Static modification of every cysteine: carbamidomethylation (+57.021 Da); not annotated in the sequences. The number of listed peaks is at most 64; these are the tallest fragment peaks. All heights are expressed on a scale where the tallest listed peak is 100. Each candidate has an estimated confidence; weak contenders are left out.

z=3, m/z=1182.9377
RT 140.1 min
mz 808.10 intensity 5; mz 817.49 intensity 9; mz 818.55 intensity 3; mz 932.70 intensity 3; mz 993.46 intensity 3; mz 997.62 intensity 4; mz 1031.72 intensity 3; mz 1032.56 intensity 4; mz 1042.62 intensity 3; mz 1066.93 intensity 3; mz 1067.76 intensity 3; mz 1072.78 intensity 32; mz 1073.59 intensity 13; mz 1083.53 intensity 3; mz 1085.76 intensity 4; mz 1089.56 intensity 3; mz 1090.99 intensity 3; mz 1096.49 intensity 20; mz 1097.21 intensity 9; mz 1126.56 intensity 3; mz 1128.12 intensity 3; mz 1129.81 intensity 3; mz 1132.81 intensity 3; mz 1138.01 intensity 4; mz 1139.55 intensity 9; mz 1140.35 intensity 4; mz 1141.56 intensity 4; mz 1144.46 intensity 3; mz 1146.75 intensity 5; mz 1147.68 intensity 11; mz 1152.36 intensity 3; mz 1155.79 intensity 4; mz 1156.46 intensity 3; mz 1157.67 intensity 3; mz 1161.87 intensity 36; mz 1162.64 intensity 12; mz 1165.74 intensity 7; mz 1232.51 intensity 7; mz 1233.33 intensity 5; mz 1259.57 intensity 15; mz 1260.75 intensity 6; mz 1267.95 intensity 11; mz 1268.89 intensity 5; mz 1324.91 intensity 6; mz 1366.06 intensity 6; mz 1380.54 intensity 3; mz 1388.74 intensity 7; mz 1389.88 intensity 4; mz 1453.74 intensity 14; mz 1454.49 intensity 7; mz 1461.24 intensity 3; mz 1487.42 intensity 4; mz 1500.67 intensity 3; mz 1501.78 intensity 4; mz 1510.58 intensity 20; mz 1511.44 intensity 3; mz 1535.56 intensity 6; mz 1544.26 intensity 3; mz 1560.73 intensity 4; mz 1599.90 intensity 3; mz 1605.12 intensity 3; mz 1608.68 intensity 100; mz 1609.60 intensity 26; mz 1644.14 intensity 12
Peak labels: 1032.56 y10, 1147.68 y11 +D, 1388.74 y13 +KL, 1139.55 y21^2, 1267.95 y24^2 +AAD, 1324.91 y25^2 +L, 1453.74 y27^2 +EE, 1510.58 y28^2 +L, 1608.68 y30^2 +PV, 1072.78 y30^3, 1644.14 y31^2 +A, 1096.49 y31^3, 1144.46 b21^2, 1487.42 b27^2, 1259.57 y24-H2O^2 or y24-NH3^2, 1389.88 y13 M+1
Peptide call: M[+15.9949]IAPVLEELAADYEGKADILKLDVDEN[+0.9840]PSTAAK [55%]; alternatively none of these [45%]

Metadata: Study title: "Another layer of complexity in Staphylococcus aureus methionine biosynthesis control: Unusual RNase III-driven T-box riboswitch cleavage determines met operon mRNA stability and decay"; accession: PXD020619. The sample was obtained from Staphylococcus aureus subsp. aureus str. Newman. The sample: strain: Newman; material: cells; medium: chemically defined medium without methionine; treatment: methionine addition after methionine deprivation; dose: 10 mM methionine; time: 60 min after methionine addition; method: Orbitrap Elite, label-free. The digest was prepared with trypsin. The technique used to fragment the peptides was CID. The fragment scans are low resolution (about ±0.5 m/z).